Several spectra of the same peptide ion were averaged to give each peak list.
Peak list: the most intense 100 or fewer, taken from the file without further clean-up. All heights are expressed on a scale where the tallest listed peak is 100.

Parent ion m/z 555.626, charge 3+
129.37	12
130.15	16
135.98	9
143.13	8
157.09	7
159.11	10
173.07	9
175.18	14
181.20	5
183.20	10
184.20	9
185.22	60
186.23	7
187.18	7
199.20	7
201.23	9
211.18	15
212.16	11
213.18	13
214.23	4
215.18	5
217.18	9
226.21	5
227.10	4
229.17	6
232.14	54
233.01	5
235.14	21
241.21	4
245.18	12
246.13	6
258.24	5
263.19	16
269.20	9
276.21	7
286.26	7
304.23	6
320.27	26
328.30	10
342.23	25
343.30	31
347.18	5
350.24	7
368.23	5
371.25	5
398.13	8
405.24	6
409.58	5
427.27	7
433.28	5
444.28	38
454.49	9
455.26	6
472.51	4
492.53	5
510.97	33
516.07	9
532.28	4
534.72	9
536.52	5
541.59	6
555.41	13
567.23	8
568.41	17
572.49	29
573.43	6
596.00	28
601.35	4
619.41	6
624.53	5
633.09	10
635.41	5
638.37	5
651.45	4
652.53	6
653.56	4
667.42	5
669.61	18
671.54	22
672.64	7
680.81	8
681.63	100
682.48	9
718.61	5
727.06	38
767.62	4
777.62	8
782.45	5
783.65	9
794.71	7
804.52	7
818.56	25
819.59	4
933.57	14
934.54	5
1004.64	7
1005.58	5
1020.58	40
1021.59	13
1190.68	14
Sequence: VIDFGLSDFVKPDGR, 0.99
Modified residues: none; Molecular formula: C76H117N19O23; Share of listed intensity explained: 42%; Backbone bonds with an ion: 14 of 14; Order not fixed by the main ion series: none
What each peak is: 175.18 [y(1)] | 185.22 [a(2)] | 213.18 [b(2)] | 215.18 [y(2)-NH3] | 232.14 [y(2)] | 328.30 [b(3)] | 347.18 [y(3)] | 427.27 [y(4)-NH3] | 444.28 [y(4)] | 510.97 [y(9)++] | 532.28 [b(5)] | 572.49 [y(5)] | 573.43 [y(5) 13C] | 596.00 [y(11)++] | 669.61 [y(12)++] | 671.54 [y(6)] | 672.64 [y(6) 13C] | 727.06 [y(13)++] | 783.65 [y(14)++] | 818.56 [y(7)] | 819.59 [y(7) 13C] | 933.57 [y(8)] | 934.54 [y(8) 13C] | 1020.58 [y(9)] | 1021.59 [y(9) 13C] | 1190.68 [y(11)]

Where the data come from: Sample from Zea mays. Fragmentation type: HCD. Fragments were measured at unit resolution, so match them within 0.5 m/z.